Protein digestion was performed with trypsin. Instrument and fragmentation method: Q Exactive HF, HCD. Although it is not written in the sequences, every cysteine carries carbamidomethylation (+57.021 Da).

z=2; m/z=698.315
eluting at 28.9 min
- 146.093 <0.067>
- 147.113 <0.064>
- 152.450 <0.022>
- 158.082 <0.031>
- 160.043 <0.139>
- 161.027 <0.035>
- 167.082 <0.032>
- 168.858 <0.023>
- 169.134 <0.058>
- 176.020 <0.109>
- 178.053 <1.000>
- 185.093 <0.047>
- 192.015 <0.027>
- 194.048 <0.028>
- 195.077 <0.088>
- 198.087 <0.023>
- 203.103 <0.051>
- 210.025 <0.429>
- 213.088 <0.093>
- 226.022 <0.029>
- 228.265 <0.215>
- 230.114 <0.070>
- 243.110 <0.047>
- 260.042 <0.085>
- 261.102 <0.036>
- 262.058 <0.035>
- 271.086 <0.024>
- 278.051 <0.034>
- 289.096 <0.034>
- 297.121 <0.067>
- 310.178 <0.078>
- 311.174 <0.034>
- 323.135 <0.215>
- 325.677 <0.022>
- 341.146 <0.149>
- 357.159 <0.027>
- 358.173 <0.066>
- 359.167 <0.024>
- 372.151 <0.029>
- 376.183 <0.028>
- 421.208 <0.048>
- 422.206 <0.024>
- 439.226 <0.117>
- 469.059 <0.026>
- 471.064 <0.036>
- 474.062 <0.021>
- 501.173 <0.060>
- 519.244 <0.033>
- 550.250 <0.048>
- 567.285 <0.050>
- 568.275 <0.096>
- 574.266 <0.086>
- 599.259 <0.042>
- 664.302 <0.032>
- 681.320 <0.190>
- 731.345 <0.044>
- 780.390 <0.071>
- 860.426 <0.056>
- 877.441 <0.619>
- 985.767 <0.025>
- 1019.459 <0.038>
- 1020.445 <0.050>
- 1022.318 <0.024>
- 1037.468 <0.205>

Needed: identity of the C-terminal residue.
K, lysine.

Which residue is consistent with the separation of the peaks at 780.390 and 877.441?
The residue matching the gap of 97.051 is proline (P), residue mass 97.053.

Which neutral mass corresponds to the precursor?
(m/z − 1.00728) × 2 = 1394.615 Da.

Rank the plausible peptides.
ETQCPVNQEYK (confident)

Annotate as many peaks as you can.
y7 877.441; y8 1037.468; y5 681.320; b3-H2O 341.146; y3 439.226; internal PVNQE 568.275; b2-H2O 213.088; y9-H2O(2+) 574.266; y2 310.178; y6 780.390; y1 147.113; b4-H2O 501.173; y7-NH3 860.426; a2 203.103; y8-NH3 1020.445; y4 567.285; y4-NH3 550.250; y3-H2O 421.208; y8-H2O 1019.459; internal PVN 311.174; y8(2+) 519.244; y5-NH3 664.302; internal NQE 372.151; internal CPV 357.159

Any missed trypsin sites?
No site was missed.

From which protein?
Chymotrypsin inhibitor-like (LOC112456749, A0A6J1PZB4, Temnothorax curvispinosus), residues 24 to 34.